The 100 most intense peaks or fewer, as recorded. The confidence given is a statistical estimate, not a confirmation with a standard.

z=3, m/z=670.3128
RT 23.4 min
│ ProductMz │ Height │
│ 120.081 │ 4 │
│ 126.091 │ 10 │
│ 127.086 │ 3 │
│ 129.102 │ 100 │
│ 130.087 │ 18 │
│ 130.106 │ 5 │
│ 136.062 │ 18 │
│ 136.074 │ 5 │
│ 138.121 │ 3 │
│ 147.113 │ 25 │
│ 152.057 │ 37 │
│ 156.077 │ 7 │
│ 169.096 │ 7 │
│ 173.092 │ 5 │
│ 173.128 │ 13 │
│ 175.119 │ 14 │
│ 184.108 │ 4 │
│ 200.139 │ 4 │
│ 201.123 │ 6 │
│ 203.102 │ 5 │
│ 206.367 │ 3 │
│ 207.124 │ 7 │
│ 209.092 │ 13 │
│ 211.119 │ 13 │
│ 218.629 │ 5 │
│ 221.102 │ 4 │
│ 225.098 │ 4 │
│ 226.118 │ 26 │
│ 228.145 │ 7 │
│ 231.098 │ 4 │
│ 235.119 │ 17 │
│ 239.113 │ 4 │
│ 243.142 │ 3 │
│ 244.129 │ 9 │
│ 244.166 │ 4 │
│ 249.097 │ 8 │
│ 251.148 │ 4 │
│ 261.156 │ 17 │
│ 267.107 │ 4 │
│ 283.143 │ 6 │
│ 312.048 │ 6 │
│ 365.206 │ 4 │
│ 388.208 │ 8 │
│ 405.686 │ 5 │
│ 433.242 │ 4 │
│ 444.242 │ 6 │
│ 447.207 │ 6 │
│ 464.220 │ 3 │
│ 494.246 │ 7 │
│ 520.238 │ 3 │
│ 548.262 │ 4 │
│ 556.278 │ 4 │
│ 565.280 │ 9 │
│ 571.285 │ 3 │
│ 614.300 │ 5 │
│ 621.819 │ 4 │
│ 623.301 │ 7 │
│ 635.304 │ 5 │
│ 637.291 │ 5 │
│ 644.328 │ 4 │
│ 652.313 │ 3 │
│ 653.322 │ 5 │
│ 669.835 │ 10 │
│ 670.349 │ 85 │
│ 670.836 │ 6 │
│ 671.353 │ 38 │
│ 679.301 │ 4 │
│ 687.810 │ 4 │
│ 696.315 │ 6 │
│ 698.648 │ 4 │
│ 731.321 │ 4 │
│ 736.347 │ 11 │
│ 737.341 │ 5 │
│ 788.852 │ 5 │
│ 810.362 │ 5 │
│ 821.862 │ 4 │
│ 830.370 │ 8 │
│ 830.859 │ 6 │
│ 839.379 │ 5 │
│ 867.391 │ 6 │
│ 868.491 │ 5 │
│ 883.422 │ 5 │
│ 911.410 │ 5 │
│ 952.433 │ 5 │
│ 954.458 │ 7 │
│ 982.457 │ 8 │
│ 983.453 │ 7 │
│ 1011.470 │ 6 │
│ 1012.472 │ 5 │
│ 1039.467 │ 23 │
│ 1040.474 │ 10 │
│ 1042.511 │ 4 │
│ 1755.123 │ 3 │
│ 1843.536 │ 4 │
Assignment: ARHEAMGGTAGPHTSDTANK
P(correct): 0.99
Modifications: none | Formula: C80H129N29O30S | Calculated monoisotopic mass: 2007.9181 Da | Error: -0.8 ppm | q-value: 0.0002 | Precursor neutral mass: 2007.917 Da | Order not shown by the fragments: A1-R2, P12-H13
Peak labels:
147.113 y1+
261.156 y2+
433.242 y4+
548.262 y5+
635.304 y6+
736.347 y7+
228.145 b2+
365.206 b3+
494.246 b4+
565.280 b5+
283.143 b5++
696.315 b6+
810.362 b8+
405.686 b8++
911.410 b9+
982.457 b10+
1039.467 b11+
520.238 b11++
637.291 b13++
687.810 b14++
731.321 b15++
788.852 b16++
839.379 b17++
129.102 y1-H2O+
130.087 y1-NH3+
243.142 y2-H2O+
244.129 y2-NH3+
952.433 y9-H2O+
211.119 b2-NH3+
239.113 b4-NH3++
679.301 b6-NH3+
447.207 b9-H2O++
830.370 b17-H2O++
830.859 b17-NH3++
883.422 a9+
954.458 a10+
1011.470 a11+
226.118 internal AGP
130.106 y1-H2O+ 13C
983.453 b10+ 13C
1012.472 a11+ 13C
1040.474 b11+ 13C

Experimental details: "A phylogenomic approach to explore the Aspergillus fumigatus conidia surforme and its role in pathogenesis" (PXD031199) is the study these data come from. Conditions of this sample: material: conidial surface peptides (trypsin shaving); medium: potato dextrose agar. For digestion, trypsin was used. MS instrument: Q Exactive HF.